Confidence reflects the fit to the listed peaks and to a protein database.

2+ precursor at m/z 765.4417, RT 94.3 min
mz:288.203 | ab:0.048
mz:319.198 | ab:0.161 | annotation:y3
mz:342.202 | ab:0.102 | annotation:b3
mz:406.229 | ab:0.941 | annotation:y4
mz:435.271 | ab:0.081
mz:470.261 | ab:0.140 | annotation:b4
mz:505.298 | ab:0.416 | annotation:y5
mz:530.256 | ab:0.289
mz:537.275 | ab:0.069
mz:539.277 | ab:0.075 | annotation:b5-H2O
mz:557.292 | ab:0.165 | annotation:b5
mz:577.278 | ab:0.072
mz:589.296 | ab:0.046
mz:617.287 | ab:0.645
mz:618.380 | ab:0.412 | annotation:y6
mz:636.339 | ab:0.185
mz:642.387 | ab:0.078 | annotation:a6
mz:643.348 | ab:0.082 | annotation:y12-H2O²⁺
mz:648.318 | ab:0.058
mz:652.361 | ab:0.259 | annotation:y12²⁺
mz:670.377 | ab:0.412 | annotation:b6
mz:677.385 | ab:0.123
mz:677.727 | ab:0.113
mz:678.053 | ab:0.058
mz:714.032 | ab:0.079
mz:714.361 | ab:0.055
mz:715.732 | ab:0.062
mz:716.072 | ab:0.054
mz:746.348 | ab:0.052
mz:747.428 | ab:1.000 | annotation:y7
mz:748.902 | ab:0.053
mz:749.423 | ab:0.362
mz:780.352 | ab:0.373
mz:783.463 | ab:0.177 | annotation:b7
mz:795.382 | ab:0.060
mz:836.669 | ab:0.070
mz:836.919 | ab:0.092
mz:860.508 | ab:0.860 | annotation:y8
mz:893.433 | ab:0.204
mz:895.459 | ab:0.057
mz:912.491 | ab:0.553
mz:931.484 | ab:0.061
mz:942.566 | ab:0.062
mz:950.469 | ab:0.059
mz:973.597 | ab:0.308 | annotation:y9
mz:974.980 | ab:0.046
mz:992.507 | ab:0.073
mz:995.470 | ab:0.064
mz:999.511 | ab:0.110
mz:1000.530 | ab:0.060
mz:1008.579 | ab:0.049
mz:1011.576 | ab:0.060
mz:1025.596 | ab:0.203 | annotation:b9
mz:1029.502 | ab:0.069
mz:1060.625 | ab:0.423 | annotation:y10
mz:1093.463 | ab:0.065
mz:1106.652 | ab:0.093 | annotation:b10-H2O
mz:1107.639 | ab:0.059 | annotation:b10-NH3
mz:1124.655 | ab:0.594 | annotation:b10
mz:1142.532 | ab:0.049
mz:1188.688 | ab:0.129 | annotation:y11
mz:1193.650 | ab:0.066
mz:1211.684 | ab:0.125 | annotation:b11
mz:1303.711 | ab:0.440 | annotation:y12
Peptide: LLDQSLLEIVSTAK, 0.99
Mods: none | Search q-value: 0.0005 | Measured neutral mass: 1528.869 Da

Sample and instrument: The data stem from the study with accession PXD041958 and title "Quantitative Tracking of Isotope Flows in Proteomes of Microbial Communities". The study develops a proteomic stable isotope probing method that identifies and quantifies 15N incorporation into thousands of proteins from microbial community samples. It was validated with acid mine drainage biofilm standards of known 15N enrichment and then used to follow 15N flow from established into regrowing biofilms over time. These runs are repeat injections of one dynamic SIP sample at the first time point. Experimental condition: organism: acid mine drainage microbial community; material: biofilm; time: time point 0; setting: laboratory bioreactor, 40 °C, aerobic. The peptides result from digestion with trypsin. The mass spectrometer used was LTQ Orbitrap Velos, with CID as the fragmentation method.